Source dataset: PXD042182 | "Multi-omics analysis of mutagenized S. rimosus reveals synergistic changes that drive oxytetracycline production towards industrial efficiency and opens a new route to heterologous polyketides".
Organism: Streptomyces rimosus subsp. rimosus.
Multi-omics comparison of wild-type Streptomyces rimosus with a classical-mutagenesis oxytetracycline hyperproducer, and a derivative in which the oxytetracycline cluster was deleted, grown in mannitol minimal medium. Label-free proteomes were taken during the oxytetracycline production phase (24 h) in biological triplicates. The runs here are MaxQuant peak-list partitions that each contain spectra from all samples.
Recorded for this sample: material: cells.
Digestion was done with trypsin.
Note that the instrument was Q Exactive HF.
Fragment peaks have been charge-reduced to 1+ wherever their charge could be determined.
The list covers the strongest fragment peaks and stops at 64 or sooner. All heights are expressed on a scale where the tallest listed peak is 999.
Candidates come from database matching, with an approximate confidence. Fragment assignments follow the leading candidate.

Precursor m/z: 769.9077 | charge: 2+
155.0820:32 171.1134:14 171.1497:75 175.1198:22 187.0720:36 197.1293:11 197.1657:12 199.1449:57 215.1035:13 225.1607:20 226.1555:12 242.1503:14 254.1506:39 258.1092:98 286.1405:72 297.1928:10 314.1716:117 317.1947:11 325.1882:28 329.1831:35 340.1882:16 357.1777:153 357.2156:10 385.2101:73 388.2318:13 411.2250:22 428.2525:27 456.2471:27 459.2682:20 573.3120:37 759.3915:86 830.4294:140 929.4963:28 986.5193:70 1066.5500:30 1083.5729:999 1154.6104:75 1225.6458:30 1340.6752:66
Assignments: y(1)+ +R = 175.1198, y(3)+ +AA = 317.1947, y(4)+ +A = 388.2318, y(5)+ +A = 459.2682, y(6)+ +N = 573.3120, y(7)+ +W = 759.3915, y(8)+ +A = 830.4294, y(9)+ +V = 929.4963, y(10)+ +G = 986.5193, y(11)+ +P = 1083.5729, y(12)+ +A = 1154.6104, y(13)+ +A = 1225.6458, y(14)+ +D = 1340.6752, b(2)+ +VV = 199.1449, b(3)+ +D = 314.1716, b(4)+ +A = 385.2101, b(5)+ +A = 456.2471, y(11)-NH3+ = 1066.5500, a(2)+ = 171.1497, a(4)+ = 357.2156, a(5)+ = 428.2525, internal PG = 155.0820, internal VA = 171.1134, internal DA = 187.0720, internal VD = 215.1035, internal PGV = 254.1506, internal DAA = 258.1092, internal VDA = 286.1405, internal APGV = 325.1882, internal VDAA = 357.1777
Proposed sequence: VVDAAPGVAWNAAAAR 99%
Chemical formula: C68H107N21O20 | Theoretical neutral mass: 1537.8001 Da | Explained intensity: 94% | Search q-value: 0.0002 | Protein's organism: Streptomyces rimosus | Order taken from the database: none